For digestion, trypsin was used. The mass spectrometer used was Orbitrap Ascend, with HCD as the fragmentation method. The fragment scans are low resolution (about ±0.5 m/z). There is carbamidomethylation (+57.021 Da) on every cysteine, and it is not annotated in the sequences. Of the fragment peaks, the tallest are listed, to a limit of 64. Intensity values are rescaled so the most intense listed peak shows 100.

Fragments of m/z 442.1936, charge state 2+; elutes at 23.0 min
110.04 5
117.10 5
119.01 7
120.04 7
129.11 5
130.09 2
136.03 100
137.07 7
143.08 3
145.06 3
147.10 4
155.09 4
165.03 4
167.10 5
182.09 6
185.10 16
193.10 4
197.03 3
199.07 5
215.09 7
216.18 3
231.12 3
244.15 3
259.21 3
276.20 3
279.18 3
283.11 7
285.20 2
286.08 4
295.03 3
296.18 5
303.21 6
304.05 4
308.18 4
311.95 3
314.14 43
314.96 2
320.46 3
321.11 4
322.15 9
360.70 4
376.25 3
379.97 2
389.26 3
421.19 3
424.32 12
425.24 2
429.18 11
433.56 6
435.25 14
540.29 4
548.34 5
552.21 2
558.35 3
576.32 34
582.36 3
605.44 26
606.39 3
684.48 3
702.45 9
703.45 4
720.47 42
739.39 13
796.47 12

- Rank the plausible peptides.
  {"SGYFDER(+10)": "secure, 99%"}

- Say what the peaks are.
  117.10: a2
120.04: imm. F
136.03: imm. Y
145.06: b2
167.10: y1-H2O
185.10: y1
296.18: y2-H2O
308.18: b3
314.14: y2
429.18: y3
552.21: b5-H2O
558.35: y4-H2O
576.32: y4
739.39: y5
796.47: y6

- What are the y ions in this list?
  y1, y2, y3, y4, y5 and y6.

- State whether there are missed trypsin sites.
  Count: 0.

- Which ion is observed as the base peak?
  At m/z 136.03: imm. Y, corresponding to the immonium ion of tyrosine.

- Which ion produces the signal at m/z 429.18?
  m/z: 429.18 | Ion: y3 | Description: the last 3 residues (DER), charge 1+